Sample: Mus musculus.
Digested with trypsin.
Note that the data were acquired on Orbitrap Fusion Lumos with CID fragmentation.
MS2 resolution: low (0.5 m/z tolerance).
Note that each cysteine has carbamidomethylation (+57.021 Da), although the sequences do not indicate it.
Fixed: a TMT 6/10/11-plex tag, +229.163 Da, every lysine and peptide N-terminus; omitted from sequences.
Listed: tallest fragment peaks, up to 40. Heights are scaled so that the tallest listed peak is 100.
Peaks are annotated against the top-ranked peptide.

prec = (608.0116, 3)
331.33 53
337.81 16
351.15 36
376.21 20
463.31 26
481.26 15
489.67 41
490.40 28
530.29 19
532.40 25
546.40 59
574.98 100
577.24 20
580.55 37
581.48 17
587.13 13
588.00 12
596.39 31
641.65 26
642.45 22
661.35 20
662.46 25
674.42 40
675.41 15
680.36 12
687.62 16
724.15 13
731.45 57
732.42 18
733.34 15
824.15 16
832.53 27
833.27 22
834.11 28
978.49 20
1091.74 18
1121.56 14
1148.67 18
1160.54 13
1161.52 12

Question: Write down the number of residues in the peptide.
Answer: It contains 12 residues.

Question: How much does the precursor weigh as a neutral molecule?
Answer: Multiplying (m/z − 1.00728) by 3 gives a neutral mass of 1821.013 Da.

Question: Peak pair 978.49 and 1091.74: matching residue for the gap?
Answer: The separation is 113.25, consistent with leucine or isoleucine (L/I) at residue mass 113.08.

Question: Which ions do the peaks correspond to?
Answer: 376.21 [y1], 463.31 [y2], 577.24 [y3], 674.42 [y4], 337.81 [y4 2+], 731.45 [y5], 1121.56 [y8], 662.46 [y10 2+], 351.15 [b4 2+], 978.49 [b6], 489.67 [b6 2+], 1091.74 [b7], 546.40 [b7 2+], 1148.67 [b8], 574.98 [b8 2+], 680.36 [b10 2+], 724.15 [b11 2+], 675.41 [y4 M+1], 732.42 [y5 M+1]

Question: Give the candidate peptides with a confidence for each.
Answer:
* RLSDYNIGPNSK, 99%

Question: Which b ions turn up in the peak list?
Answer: b4, b6, b7, b8, b10 and b11.

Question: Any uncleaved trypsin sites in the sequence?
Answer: 1 (after R1).